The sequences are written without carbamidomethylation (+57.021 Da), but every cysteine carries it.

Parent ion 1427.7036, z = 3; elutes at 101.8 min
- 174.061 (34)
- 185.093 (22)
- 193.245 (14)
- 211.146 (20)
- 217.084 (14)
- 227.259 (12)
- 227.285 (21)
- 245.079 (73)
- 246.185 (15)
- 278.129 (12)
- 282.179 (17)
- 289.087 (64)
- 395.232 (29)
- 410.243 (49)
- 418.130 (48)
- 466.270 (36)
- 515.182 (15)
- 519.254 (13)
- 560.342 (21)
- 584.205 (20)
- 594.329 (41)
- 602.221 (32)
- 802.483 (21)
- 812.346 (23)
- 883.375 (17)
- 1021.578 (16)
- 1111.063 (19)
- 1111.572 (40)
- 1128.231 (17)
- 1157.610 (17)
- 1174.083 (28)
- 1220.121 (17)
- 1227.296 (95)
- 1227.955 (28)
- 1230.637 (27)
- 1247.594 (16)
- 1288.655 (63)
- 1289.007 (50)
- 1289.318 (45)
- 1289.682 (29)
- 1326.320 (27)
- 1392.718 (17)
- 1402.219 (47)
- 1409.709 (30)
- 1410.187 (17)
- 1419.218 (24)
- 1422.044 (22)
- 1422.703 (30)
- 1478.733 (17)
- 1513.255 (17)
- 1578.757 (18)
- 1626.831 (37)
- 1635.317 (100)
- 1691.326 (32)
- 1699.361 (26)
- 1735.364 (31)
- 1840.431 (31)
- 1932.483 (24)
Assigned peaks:
246.185	y2 +VK
560.342	y5 +SNL
802.483	y7 +EI
1247.594	y11
1635.317	y29^2
1699.361	y30^2 +Q
1578.757	b14
1174.083	b20^2
1230.637	b21^2 +I
1626.831	y29-NH3^2
1422.044	prec-NH3^3
Peptide call: [Carbamyl]-MDEPSPLAQPLELNQHSRFIIGSVSEDNSEDEISNLVK
Reliability: 25%
Not ruled out: nothing close

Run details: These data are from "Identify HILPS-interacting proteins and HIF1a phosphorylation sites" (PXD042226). Sample from Homo sapiens. Conditions of this sample: material: RNA pull-down eluate; treatment: bait: biotinylated sense HILPS RNA. Proteins were proteolysed with trypsin. Spectra from Q Exactive, fragmentation method HCD.